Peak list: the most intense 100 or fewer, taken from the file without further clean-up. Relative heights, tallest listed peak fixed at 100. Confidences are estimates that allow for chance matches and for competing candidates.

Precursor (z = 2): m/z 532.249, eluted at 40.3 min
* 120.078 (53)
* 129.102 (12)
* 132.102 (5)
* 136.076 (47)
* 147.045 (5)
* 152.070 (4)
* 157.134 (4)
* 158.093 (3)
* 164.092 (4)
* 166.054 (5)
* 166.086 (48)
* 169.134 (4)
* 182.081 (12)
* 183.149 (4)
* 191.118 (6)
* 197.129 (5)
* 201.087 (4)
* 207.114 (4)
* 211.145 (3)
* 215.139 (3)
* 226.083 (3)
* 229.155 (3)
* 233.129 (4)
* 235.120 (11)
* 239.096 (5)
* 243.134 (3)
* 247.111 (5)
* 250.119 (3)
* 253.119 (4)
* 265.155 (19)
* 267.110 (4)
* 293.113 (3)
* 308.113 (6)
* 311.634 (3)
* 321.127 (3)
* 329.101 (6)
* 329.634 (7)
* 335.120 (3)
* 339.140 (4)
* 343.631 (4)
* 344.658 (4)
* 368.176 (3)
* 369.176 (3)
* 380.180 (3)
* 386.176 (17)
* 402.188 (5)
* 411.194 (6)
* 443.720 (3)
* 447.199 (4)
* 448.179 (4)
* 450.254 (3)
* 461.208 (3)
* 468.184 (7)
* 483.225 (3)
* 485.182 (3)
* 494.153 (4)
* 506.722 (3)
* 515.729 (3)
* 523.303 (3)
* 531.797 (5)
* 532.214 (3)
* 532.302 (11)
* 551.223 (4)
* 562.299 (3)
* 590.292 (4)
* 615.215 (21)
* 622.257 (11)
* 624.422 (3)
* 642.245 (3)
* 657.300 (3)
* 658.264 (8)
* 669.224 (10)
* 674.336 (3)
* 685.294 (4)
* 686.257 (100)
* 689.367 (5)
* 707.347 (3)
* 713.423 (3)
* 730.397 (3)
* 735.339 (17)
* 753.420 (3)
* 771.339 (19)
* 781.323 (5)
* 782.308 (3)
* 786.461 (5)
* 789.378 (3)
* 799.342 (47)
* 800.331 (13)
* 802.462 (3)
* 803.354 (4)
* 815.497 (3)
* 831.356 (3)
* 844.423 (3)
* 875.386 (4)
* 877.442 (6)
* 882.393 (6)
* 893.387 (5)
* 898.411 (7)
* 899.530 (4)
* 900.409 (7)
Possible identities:
#1 NSHEM[+15.9949]AIVF 99%
Modifications: oxidation on M5
Molecular formula: C46H70N12O15S
Monoisotopic mass: 1062.4804 Da
Protein match: Inositol-tetrakisphosphate 1-kinase (ITPK1, Q13572)
Protein positions: 165-173
Protein's organism: Homo sapiens
Neutral mass: 1062.483 Da
Order taken from the database: N1-H3
Peak annotations: 686.257 is b6 | 166.086 is y1 | 799.342 is b7 | 615.215 is b5 | 265.155 is y2 | 735.339 is b7-CH4SO | 622.257 is b6-CH4SO | 669.224 is b6-NH3 | 658.264 is a6 | 898.411 is b8 | 468.184 is b4 | 308.113 is b5++ | 781.323 is b7-H2O | 339.140 is b3 | 267.110 is HE internal | 343.631 is b6++ | 551.223 is b5-CH4SO | 782.308 is b7-NH3 | 335.120 is b6-NH3++ | 485.182 is HEM[+15.9949]A internal | 226.083 is b4-NH3++ | 461.208 is EM[+15.9949]AI internal | 707.347 is y6-H2O | 321.127 is b3-H2O

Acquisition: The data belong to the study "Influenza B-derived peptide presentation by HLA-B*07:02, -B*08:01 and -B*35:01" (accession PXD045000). Sample organism: Homo sapiens. Experimental condition: strain: C1R.B*35:01; material: B-lymphoblastoid cells; genotype: transfected with HLA-B*35:01; treatment: uninfected; extract: HLA class I peptides immunopurified with W6/32 antibody; fraction: pool 6. The peptides were analyzed without enzymatic digestion. Instrument used: Q Exactive.